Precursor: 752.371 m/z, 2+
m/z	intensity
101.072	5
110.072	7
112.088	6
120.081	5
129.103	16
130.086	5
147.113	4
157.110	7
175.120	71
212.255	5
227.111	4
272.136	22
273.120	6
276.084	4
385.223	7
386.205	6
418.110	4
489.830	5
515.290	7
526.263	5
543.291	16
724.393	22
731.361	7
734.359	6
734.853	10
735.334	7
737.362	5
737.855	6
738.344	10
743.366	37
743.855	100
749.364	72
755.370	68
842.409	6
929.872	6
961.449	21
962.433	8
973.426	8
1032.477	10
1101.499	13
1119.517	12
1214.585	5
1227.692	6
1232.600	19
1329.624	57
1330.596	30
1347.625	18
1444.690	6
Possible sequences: {"RDLSAPDSMQLDR": "secure, 99%"}
PTMs: none; Molecular formula: C60H102N20O23S; Calculated monoisotopic mass: 1502.7147 Da; From protein: Phosphoenolpyruvate-protein phosphotransferase (SAMN02745219_02478, A0A1M6J0X3); Order not fixed by the main ion series: P6-D7, M9-Q10
Fragment assignments: 175.12 [y1], 749.36 [y6], 961.45 [y8], 1032.48 [y9], 1119.52 [y10], 1232.60 [y11], 1347.63 [y12], 272.14 [b2], 385.22 [b3], 543.29 [b5], 755.37 [b7], 842.41 [b8], 1101.50 [b10], 1214.59 [b11], 1329.62 [b12], 157.11 [y1-H2O], 273.12 [y2-NH3], 386.21 [y3-NH3], 731.36 [y6-H2O], 1330.60 [y12-NH3], 526.26 [b5-NH3], 737.36 [b7-H2O], 738.34 [b7-NH3], 743.37 [parent-H2O^2], 743.86 [parent-NH3^2], 101.07 [imm. Q], 112.09 [imm. R-NH3]

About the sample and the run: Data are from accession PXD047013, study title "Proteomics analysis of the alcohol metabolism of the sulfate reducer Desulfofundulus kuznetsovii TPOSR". The origin of the sample is Desulfofundulus sp. TPOSR. The sample: strain: TPOSR (DSM 110707); genome: GCF_011393055.1; material: cells; treatment: methanol (20 mM) as electron donor; time: mid-exponential phase. The enzyme used for digestion was trypsin. How were the spectra acquired? On Orbitrap Exploris 480, using HCD.